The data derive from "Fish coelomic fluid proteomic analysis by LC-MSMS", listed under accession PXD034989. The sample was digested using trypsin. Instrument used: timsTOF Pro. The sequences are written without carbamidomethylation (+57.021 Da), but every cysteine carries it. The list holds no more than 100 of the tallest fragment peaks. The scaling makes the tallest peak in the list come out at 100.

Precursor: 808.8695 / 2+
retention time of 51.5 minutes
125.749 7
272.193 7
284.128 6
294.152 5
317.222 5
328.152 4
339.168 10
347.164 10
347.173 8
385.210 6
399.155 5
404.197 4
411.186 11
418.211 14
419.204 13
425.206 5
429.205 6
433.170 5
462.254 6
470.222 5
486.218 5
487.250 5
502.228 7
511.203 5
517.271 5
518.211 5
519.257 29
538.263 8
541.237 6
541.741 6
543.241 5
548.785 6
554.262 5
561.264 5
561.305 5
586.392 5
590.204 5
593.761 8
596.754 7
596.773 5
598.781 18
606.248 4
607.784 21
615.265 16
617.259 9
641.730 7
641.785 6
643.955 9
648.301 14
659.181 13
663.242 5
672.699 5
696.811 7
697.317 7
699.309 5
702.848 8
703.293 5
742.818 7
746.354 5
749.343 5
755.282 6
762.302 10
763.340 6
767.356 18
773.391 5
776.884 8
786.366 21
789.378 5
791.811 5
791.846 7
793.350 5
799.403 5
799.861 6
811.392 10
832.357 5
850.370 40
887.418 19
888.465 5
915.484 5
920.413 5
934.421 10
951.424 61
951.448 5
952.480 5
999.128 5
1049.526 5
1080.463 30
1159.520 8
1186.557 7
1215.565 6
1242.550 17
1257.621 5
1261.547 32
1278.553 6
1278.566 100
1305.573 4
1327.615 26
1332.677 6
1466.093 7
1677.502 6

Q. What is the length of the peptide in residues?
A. Residue count: 15.

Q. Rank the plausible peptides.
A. (-17.03)-QLNPTETGEM(+15.99)VAGDR (high, 99%)

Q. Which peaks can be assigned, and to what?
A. [(328.152, "internal PTE"), (339.168, "b3"), (347.164, "y3"), (418.211, "y4"), (486.218, "internal PTETG"), (517.271, "y5"), (519.257, "b5-H2O"), (615.265, "internal PTETGE"), (648.301, "b6-H2O"), (696.811, "y13++"), (697.317, "y13++ 13C"), (749.343, "b7-H2O"), (767.356, "b7"), (793.350, "y7"), (799.861, "prec-H2O++"), (832.357, "y8-H2O"), (850.370, "y8"), (887.418, "y9-CH4SO"), (951.424, "y9"), (1080.463, "y10"), (1261.547, "y12-NH3"), (1278.566, "y12")]